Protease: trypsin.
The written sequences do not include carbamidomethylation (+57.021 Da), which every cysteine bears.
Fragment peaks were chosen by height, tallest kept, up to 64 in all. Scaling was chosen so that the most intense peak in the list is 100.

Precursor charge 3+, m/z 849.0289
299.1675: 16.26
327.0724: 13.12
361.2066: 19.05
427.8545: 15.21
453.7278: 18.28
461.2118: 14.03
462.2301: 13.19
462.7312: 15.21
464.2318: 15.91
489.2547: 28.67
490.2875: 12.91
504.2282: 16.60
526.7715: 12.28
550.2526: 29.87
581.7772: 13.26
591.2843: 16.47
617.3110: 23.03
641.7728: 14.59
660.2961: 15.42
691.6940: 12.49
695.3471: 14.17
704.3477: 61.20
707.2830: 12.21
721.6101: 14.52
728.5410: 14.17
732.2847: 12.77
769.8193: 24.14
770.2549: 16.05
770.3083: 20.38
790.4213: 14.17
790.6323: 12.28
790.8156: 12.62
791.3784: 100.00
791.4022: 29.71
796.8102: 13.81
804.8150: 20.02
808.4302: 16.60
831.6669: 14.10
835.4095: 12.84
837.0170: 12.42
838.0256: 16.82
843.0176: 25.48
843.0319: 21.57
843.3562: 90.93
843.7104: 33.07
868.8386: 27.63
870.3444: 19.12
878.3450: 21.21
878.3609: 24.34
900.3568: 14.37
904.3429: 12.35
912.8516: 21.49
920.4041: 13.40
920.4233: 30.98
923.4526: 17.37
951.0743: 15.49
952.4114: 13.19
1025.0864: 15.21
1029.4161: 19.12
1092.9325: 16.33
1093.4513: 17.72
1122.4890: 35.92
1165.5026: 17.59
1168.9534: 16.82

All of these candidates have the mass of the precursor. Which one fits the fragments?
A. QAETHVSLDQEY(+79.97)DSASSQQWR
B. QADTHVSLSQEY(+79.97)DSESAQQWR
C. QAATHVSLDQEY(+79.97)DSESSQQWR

Choose C, QAATHVSLDQEY(+79.97)DSESSQQWR.

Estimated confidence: 95%
Peak annotations: b9-NH3²⁺ (453.7278), b9²⁺ (462.2301), b9²⁺ isotope (462.7312), y3 (489.2547), y8²⁺ (504.2282), b11-H2O²⁺ (581.7772), b6-NH3 (591.2843), y4 (617.3110), b7 (695.3471), y5 (704.3477), b13²⁺ (769.8193), b8-H2O (790.4213), y6 (791.3784), b8-NH3 (791.4022), b14-NH3²⁺ (804.8150), b8 (808.4302), p-H2O³⁺ (843.0176), p-NH3³⁺ (843.3562), b15-H2O²⁺ (868.8386), b16-NH3²⁺ (912.8516), y7 (920.4233), b9 (923.4526), b19²⁺ (1092.9325), y9 (1122.4890)